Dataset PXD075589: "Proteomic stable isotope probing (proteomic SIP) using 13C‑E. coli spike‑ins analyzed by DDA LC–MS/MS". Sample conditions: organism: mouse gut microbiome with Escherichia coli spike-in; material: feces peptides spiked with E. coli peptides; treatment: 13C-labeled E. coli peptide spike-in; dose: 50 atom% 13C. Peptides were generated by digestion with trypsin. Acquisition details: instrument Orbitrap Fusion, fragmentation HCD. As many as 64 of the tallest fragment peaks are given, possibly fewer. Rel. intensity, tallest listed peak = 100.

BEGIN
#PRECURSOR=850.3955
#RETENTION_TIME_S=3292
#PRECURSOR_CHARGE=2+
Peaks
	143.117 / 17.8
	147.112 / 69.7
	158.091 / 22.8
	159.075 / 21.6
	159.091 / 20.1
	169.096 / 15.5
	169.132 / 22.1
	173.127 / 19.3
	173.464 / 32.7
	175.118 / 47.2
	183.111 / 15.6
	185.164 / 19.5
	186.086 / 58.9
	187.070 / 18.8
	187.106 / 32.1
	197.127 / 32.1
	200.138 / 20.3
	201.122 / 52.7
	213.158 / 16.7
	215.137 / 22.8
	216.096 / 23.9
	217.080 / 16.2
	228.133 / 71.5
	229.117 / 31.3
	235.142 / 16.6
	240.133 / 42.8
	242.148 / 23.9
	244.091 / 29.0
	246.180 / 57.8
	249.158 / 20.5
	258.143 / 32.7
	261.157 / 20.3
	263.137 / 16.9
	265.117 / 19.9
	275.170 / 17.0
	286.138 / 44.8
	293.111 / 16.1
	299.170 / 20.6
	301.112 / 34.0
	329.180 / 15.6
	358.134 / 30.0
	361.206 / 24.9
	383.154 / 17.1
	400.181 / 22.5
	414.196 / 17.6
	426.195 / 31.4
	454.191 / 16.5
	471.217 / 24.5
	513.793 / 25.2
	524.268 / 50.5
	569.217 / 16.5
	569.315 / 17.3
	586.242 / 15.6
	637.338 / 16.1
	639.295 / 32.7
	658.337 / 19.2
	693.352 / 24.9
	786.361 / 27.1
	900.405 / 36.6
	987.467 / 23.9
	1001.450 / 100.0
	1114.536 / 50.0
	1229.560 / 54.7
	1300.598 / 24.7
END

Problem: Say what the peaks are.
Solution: y1 at 147.11 | y2 at 246.18 | a3 at 258.14 | b3 at 286.14 | INA internal at 299.17 | NAD internal at 301.11 | ITN internal at 329.18 | y3 at 361.21 | b4-NH3 at 383.15 | b4 at 400.18 | DINA internal at 414.20 | b5-NH3 at 454.19 | b5 at 471.22 | y4 at 524.27 | b6-NH3 at 569.22 | b6 at 586.24 | y5 at 639.30 | y6 at 786.36 | y7 at 900.41 | y8 at 1001.45 | y9 at 1114.54 | y10 at 1229.56 | y11 at 1300.60

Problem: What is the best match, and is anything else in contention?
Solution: GDINADITNFDYDVK
Chance of being right: 99%
Close rivals: none

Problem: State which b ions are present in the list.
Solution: b3, b4, b5 and b6.